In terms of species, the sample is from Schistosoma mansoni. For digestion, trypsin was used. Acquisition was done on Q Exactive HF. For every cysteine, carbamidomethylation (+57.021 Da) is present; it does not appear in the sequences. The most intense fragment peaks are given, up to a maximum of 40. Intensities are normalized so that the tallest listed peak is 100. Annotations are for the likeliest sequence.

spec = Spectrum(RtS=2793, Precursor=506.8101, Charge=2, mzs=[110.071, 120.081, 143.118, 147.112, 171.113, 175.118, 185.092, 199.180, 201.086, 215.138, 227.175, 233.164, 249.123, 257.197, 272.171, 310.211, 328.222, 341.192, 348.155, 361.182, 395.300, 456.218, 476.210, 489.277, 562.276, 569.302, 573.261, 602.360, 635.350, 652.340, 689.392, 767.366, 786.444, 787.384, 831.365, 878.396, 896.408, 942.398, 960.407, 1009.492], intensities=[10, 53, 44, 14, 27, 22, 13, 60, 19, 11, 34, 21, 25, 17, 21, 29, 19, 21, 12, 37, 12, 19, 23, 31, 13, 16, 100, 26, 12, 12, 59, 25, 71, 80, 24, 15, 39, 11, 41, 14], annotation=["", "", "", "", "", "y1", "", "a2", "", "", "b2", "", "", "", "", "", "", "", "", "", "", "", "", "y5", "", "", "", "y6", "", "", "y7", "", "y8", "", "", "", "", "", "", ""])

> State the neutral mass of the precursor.
M = (m/z − 1.00728) × 2 = 1011.606 Da.

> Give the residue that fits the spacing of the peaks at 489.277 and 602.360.
Here the gap is 113.083, a match for leucine or isoleucine (L/I) with its residue mass of 113.084.

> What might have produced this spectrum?
- ILPSISGGIR 0.99
Probably co-isolated: VAEFLEDM[Oxidation]IDGHK (3+, m/z 507.24): 147.112 y1 | 171.113 b2 | 341.192 y3 | 456.218 y4 | 569.302 y5 | 831.365 y7 | 960.407 y8